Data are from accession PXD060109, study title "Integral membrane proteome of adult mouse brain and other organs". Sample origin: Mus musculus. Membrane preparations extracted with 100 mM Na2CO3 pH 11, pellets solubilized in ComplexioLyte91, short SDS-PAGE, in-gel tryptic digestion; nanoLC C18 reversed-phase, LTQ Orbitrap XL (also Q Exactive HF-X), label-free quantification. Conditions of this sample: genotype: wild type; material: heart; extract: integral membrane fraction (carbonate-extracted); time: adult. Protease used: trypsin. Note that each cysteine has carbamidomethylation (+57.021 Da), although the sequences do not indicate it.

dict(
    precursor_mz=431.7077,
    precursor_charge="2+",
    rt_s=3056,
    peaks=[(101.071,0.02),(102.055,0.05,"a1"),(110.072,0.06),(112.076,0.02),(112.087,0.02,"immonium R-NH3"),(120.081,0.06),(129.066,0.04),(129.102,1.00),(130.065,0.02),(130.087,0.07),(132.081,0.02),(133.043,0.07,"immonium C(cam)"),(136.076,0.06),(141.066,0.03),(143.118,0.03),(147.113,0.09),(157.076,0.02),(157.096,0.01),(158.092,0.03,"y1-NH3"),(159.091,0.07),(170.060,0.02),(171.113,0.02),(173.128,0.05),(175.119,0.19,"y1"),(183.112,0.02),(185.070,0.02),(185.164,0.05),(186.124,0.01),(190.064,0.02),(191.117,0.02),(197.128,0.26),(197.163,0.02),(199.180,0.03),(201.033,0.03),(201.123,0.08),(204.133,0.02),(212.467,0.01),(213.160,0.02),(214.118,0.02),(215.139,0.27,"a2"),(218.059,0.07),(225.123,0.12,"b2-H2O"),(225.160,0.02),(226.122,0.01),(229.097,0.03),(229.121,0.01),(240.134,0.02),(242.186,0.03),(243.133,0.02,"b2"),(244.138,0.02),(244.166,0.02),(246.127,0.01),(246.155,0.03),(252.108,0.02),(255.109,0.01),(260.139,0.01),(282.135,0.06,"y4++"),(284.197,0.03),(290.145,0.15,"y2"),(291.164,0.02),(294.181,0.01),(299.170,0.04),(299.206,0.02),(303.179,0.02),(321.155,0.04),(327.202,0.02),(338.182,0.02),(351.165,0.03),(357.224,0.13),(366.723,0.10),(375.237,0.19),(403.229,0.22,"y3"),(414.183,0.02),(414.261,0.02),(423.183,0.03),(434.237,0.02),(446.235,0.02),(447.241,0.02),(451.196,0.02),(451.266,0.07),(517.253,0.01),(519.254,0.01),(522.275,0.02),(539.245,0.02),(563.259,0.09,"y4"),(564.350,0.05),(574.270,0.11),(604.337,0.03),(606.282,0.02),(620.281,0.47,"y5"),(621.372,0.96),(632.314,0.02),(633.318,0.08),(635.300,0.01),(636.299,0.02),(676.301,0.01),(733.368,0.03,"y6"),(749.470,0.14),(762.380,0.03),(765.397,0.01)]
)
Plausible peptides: {"ELGCLS[Formyl]R": "90%"}
Intensity explained: 26% | Taxon: Mus musculus | Measured neutral mass: 861.401 Da | Residues whose order the peaks leave open: none